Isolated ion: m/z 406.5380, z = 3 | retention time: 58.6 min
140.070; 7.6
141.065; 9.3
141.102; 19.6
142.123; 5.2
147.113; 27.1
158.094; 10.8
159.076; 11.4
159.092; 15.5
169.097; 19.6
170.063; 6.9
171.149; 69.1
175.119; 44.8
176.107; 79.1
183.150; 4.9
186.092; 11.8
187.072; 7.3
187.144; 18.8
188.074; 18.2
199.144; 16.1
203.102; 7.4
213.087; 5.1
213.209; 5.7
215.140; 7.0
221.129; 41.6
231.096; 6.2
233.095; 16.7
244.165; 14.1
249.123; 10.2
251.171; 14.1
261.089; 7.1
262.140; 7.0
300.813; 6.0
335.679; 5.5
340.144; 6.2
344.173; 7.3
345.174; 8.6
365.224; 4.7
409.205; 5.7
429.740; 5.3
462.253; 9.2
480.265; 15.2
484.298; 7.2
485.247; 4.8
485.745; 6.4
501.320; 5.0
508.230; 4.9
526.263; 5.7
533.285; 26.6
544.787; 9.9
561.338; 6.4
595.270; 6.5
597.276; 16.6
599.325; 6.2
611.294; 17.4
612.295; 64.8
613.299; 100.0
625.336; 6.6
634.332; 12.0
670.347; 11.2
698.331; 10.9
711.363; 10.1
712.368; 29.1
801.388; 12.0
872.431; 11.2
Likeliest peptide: FTPAMHASLDK
How sure: 99%
Molecular formula: C54H84N14O16S
Precursor mass error: +0.9 ppm
Intensity explained: 16%
Neutral mass: 1216.592 Da
Cleavage: one end was not made by the enzyme
What each peak is:
y(1) +K	147.113
y(2) +D	262.140
y(4) +SL	462.253
y(5) +A	533.285
y(6) +H	670.347
y(6)++	335.679
y(7) +M	801.388
y(8) +A	872.431
y(9)++ +P	485.247
b(2) +FT	249.123
a(2)	221.129

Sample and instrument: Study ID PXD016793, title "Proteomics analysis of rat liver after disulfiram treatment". The origin of the sample is Rattus norvegicus. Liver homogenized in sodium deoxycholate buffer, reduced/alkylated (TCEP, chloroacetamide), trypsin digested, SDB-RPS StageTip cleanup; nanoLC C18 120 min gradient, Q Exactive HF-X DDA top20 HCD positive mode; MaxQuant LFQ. Proteolytic enzyme: trypsin. The technique used to fragment the peptides was HCD.